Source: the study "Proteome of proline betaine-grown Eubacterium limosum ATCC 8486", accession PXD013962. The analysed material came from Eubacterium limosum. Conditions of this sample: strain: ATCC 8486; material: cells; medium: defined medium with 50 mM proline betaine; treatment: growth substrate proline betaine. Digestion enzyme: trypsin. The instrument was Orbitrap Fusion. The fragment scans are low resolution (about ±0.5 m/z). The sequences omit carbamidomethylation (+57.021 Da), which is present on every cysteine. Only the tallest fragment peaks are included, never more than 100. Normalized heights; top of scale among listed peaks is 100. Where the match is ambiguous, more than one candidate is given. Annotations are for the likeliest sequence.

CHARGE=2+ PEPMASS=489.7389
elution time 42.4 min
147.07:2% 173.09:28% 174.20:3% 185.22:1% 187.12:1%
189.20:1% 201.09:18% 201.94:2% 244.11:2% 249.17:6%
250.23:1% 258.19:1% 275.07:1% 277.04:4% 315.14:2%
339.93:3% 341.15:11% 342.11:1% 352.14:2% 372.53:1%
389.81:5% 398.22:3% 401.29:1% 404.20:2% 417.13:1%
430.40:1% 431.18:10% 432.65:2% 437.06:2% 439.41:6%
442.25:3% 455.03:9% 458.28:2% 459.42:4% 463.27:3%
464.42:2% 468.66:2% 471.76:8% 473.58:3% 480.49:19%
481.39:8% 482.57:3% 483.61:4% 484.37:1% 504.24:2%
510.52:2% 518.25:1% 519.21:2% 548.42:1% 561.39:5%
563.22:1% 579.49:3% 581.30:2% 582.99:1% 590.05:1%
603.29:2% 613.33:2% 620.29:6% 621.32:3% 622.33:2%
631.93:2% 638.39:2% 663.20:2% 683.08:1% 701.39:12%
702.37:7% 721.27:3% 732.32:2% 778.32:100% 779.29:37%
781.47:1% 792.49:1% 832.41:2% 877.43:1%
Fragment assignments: 173.09 a(2), 201.09 b(2), 341.15 y(3), 389.81 y(7)^2, 398.22 y(4), 439.41 y(8)^2, 480.49 p-H2O^2, 561.39 y(5), 581.30 b(5), 620.29 b(6)-H2O, 621.32 b(6)-H2O+i, 638.39 b(6), 721.27 y(6), 778.32 y(7), 779.29 y(7)+i, 832.41 b(8)
Peptide: TVGCYGPPK [99%]
Mods: only the fixed ones | Molecular formula: C43H67N11O13S | Monoisotopic mass: 977.4641 Da | Error: -0.8 ppm | Intensity explained: 62% | Residues the ladder does not order: none